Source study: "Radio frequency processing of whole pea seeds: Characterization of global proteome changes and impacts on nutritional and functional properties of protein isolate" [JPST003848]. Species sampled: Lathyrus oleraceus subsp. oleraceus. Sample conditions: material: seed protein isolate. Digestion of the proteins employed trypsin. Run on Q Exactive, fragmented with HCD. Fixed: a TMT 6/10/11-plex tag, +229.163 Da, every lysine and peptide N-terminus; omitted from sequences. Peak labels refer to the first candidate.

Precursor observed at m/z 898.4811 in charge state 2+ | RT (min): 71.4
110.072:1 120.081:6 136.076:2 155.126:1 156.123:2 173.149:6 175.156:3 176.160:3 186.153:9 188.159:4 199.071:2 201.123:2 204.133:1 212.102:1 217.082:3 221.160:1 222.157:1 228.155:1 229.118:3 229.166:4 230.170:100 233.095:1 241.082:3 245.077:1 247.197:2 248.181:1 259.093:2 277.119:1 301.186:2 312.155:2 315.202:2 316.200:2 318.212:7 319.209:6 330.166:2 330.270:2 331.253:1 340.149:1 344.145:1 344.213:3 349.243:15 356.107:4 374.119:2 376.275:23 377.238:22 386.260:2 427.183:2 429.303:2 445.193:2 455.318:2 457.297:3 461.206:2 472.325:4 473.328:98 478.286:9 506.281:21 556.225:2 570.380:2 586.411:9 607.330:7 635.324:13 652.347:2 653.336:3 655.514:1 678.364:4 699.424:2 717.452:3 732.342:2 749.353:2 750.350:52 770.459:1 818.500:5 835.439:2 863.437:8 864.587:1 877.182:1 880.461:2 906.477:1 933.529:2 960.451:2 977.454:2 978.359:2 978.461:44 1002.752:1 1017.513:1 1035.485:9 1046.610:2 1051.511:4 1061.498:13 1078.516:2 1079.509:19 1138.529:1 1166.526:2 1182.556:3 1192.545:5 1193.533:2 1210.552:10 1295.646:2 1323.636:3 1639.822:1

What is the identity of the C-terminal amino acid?
K (lysine).

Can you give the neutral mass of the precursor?
In daltons, 1794.948, from (m/z − 1.00728) × 2.

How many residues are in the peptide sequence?
11 residues.

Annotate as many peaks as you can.
120.08: imm. F
199.07: internal DT-H2O
201.12: internal DL-CO
217.08: internal DT
229.12: internal DL
230.17: intact tag
233.10: internal TM
241.08: internal EE-H2O
245.08: internal ED
259.09: internal EE
312.16: internal LDT-H2O
330.17: internal LDT
344.15: internal DLD
349.24: a1
356.11: internal EED-H2O
374.12: internal EED
376.28: y1
377.24: b1
445.19: internal DLDT
455.32: y2-H2O
461.21: internal LDTM
473.33: y2
478.29: a2
506.28: b2
586.41: y3
607.33: a3
635.32: b3
717.45: y4
732.34: b4-H2O
750.35: b4
818.50: y5
835.44: a5
863.44: b5
933.53: y6
960.45: b6-H2O
978.46: b6
1046.61: y7
1051.51: a7
1061.50: b7-H2O
1079.51: b7
1182.56: a8
1192.55: b8-H2O
1210.55: b8
1295.65: a9
1323.64: b9

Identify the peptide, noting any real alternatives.
1) FEEDLDTMLPK, high